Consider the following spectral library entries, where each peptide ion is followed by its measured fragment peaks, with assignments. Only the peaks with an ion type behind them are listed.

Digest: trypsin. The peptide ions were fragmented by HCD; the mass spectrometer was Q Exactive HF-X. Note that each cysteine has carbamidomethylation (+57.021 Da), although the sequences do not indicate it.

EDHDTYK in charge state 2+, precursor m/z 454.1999
102.057	7	a1
110.073	20	imm H
129.104	53	y1-H2O
130.088	39	y1-NH3
136.078	29	imm Y
147.115	51	y1
217.086	4	a2
227.069	4	b2-H2O
253.097	10	DH internal
310.182	9	y2
332.163	37	y5²⁺
364.130	14	b3-H2O
382.141	7	b3
389.676	13	y6²⁺
411.232	14	y3
445.194	100	precursor-H2O²⁺
479.159	21	b4-H2O
497.170	8	b4
526.259	18	y4
580.208	26	b5-H2O
598.220	8	b5
663.318	11	y5
743.274	8	b6-H2O
761.284	8	b6
778.345	4	y6
Estimated confidence: confident, 99%

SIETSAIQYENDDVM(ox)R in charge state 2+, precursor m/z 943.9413
173.131	69	a2
175.122	16	y1
201.126	55	b2
213.090	12	ET-H2O internal
231.100	10	ET internal
322.158	15	y2
330.171	29	b3
389.172	12	ETSA internal
413.210	15	b4-H2O
421.229	16	y3
431.219	22	b4
500.243	23	b5-H2O
536.255	23	y4
571.280	64	b6-H2O
589.292	32	b6
651.286	10	y5
684.369	17	b7-H2O
702.376	14	b7
765.330	33	y6
830.370	15	y7-CH4SO
894.374	49	y7
993.442	31	y8-CH4SO
1057.440	88	y8
1121.500	40	y9-CH4SO
1167.483	17	y9-H2O
1168.476	32	y9-NH3
1185.501	100	y9
1234.587	27	y10-CH4SO
1298.586	53	y10
1305.624	13	y11-CH4SO
1369.621	26	y11
1456.661	21	y12
Estimated confidence: confident, 99%

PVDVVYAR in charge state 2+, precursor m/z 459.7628
169.136	95	a2
197.131	27	b2
312.160	24	b3
409.223	11	y3
508.296	22	y4
607.365	29	y5
722.393	100	y6
821.464	37	y7
Estimated confidence: confident, 99%